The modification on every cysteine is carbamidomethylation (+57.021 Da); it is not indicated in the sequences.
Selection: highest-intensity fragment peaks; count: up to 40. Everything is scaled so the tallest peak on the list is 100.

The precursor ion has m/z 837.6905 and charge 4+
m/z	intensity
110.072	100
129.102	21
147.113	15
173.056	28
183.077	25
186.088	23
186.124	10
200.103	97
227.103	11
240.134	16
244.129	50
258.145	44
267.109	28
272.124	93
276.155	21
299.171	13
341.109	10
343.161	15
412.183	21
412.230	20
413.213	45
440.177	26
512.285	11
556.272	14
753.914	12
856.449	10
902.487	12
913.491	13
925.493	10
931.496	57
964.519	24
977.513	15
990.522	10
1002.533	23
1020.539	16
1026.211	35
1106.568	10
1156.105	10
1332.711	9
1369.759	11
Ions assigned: {"147.113": "y1", "276.155": "y2", "413.213": "y3", "512.285": "y4", "1369.759": "y12", "753.914": "y13(2+)", "990.522": "y18(2+)", "902.487": "y24(3+)", "931.496": "y25(3+)", "964.519": "y26(3+)", "1002.533": "y27(3+)", "1026.211": "y28(3+)", "173.056": "b2", "272.124": "b3", "343.161": "b4", "556.272": "b6", "129.102": "y1-H2O", "258.145": "y2-H2O", "440.177": "b5-NH3", "244.129": "a3", "186.088": "AN internal", "267.109": "EH internal", "110.072": "imm(H)"}
Putative peptide: DGVANVSIEDRVISLSGEHSIIGRTMVVHEK
Confidence in the match: fairly high
Alternative assignments: nothing close
Mods: none
Precursor mass error: +0.8 ppm
Intensity explained: 69%
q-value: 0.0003
From protein: Superoxide dismutase [Cu-Zn] (Sod1, P08228)
Location: 93-123
Taxon: Mus musculus
Residues whose order the peaks leave open: D1-G2, I8-I13, S14-E18, S20-V27

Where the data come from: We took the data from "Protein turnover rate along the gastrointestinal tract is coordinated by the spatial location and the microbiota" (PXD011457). The biological source of the sample is Mus musculus. Recorded for this sample: fraction: SAX fraction pH 3. Digestion protease: trypsin. The experiment used HCD for fragmentation.